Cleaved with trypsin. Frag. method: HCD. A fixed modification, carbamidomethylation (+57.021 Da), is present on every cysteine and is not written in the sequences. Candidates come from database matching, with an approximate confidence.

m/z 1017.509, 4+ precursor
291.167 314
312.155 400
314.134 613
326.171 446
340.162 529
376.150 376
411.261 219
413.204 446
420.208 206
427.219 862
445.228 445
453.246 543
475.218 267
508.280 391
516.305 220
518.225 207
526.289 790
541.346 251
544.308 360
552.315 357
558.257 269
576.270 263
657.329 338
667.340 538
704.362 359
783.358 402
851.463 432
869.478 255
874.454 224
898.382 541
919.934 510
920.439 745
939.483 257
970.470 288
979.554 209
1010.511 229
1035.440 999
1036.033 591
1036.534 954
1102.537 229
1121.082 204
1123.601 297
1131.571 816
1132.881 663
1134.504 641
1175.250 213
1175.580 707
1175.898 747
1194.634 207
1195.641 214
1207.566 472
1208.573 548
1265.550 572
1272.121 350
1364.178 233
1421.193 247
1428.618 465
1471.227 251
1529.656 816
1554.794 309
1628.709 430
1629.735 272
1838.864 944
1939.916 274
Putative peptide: LTETVMPQNLVDALKPDYVTPLVTYMVHDSFEESGK 0.90
Molecular formula: C182H284N42O59S2; Backbone bonds with an ion: 17 of 35; Measured neutral mass: 4066.007 Da; Stretches of unproven order: L1-T4, P7-V11, D12-K15, P16-V19, P21-L22, S30-E32, S34-K36
Peak annotations:
291.167	y(3)
420.208	y(4)
783.358	y(7)
898.382	y(8)
1035.440	y(9)
518.225	y(9) 2+
1134.504	y(10)
1265.550	y(11)
1428.618	y(12)
1529.656	y(13)
1628.709	y(14)
1838.864	y(16)
919.934	y(16) 2+
1939.916	y(17)
970.470	y(17) 2+
1207.566	y(21) 2+
1421.193	y(25) 2+
1131.571	y(30) 3+
1175.250	y(31) 3+
445.228	b(4)
544.308	b(5)
326.171	b(3)-H2O
427.219	b(4)-H2O
526.289	b(5)-H2O
657.329	b(6)-H2O
516.305	a(5)
340.162	int. PQN
376.150	int. PDY
411.261	int. VTPL
453.246	int. PQNL
475.218	int. PDYV
552.315	int. PQNLV
576.270	int. PDYVT
667.340	int. PQNLVD
920.439	y(16) 2+ iso1
1175.580	y(31) 3+ iso1